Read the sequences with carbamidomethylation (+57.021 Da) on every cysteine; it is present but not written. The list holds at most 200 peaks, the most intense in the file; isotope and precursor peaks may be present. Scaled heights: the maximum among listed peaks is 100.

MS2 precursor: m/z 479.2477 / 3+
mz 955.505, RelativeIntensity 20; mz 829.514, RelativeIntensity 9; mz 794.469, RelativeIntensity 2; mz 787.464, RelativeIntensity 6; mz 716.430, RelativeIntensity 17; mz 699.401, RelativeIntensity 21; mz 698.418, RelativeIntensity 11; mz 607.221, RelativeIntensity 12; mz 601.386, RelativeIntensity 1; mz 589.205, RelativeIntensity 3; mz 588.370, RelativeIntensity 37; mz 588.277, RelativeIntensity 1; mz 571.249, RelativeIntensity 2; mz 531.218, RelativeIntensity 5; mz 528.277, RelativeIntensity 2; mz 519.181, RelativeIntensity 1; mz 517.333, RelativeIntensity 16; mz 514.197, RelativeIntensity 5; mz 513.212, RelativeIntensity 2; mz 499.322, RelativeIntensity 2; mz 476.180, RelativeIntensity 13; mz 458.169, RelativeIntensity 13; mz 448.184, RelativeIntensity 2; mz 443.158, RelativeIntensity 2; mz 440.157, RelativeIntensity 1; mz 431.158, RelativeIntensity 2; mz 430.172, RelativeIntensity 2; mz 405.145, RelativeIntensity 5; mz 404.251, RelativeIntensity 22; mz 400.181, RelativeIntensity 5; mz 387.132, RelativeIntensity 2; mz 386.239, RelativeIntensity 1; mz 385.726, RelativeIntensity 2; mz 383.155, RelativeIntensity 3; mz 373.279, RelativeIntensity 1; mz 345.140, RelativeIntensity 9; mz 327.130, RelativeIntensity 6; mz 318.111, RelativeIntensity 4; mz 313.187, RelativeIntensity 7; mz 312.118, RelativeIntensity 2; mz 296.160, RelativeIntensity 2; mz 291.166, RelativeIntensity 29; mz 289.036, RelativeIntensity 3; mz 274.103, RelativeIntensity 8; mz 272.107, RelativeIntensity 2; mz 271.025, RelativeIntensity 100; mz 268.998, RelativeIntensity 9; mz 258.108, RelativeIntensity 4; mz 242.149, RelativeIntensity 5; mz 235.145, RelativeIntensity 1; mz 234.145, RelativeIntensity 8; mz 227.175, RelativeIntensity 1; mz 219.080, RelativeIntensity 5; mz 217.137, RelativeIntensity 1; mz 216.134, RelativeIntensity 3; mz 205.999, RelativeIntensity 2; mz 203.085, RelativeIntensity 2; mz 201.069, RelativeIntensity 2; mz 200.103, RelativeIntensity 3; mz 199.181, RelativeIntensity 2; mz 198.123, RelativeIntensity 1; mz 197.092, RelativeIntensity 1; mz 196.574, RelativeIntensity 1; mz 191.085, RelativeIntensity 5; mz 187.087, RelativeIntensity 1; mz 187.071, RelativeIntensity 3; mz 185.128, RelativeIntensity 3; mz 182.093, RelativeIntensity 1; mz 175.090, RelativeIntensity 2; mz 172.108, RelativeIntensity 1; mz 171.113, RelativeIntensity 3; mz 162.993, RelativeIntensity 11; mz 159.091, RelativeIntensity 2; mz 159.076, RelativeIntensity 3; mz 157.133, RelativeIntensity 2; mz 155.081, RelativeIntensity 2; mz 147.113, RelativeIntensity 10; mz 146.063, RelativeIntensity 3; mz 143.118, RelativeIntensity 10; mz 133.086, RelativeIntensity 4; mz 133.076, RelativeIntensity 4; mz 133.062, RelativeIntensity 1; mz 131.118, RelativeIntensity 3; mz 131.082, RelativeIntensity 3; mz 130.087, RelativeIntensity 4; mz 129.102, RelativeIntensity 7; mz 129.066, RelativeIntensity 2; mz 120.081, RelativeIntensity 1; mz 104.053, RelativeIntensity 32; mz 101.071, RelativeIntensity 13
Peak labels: y1 +K at 147.113 | y2 +S at 234.145 | y3 +G at 291.166 | y4 +L at 404.251 | y5 +L at 517.333 | y6 +A at 588.370 | y7 +Q at 716.430 | y8 +L at 829.514 | b2 +MS at 219.080 | b4 +AD at 405.145 | b5 +A at 476.180 | b6 +M at 607.221 | y1-18 at 129.102 | y1-17 at 130.087 | y2-18 at 216.134 | y4-18 at 386.239 | y5-18 at 499.322 | y7-18 at 698.418 | y7-17 at 699.401 | b2-18 at 201.069 | b3-18 at 272.107 | b4-18 at 387.132 | b5-18 at 458.169 | b6-18 at 589.205 | a2 at 191.085 | a5 at 448.184 | int. SA-28 at 131.082 | int. LG-28 at 143.118 | int. AL-28 at 157.133 | int. SA at 159.076 | int. LG at 171.113 | int. QA-28 at 172.108 | int. AM-28 at 175.090 | int. AL at 185.128 | int. AD at 187.071 | int. LL-28 at 199.181 | int. QA at 200.103 | int. AM at 203.085 | int. LL at 227.175 | int. LQ at 242.149 | int. ADA at 258.108 | int. SAD at 274.103 | int. LQA at 313.187 | int. DAM at 318.111 | int. SADA at 345.140 | Imm-Q at 101.071 | Imm-M at 104.053
ID: MSADAMLQALLGSK
Match probability: 99%
Calculated mass: 1434.7211 Da
Precursor error: +0.1 ppm
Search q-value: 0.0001
Order not fixed by the main ion series: M1-S2, A3-D4

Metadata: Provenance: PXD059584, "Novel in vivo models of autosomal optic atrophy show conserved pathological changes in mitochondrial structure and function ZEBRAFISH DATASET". Sample species: Danio rerio. The protein sample was treated with trypsin for digestion. Instrument of acquisition: Q Exactive. Processing: isotope clusters collapsed and converted to charge 1; other peaks left as measured.